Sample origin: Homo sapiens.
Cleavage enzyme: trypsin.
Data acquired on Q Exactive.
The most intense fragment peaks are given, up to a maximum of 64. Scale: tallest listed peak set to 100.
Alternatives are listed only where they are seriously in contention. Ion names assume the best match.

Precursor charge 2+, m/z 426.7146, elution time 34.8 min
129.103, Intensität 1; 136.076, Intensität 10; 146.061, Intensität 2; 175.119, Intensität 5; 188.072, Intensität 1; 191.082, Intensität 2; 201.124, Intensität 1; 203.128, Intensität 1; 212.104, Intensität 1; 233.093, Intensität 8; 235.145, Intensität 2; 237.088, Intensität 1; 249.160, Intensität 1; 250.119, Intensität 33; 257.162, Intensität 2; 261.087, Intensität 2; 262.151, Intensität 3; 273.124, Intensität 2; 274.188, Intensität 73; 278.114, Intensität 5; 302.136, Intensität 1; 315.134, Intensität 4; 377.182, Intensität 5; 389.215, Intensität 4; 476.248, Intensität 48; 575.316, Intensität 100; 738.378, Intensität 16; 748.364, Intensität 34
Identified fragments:
ion	m/z
y1 +R	175.119
y2 +V	274.188
y3 +D	389.215
y4 +S	476.248
y5 +V	575.316
y6 +Y	738.378
b2 +NY	278.114
b3 +V	377.182
y2-NH3	257.162
b2-NH3	261.087
a2	250.119
internal VSD	302.136
imm. Y	136.076
Assignment: NYVSDVR
Match confidence: firm
Other contenders: none in contention
PTMs: none | Formula: C36H57N11O13 | Error: +1.1 ppm | Intensity explained: 82% | Backbone bonds with an ion: 6 of 6 | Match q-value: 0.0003 | From protein: Cell surface glycoprotein MUC18 (MCAM, P43121) | Location: 341-347 | Taxon: Homo sapiens | Measured neutral mass: 851.415 Da | Specificity: one end was not made by the enzyme | Residues whose order the peaks leave open: none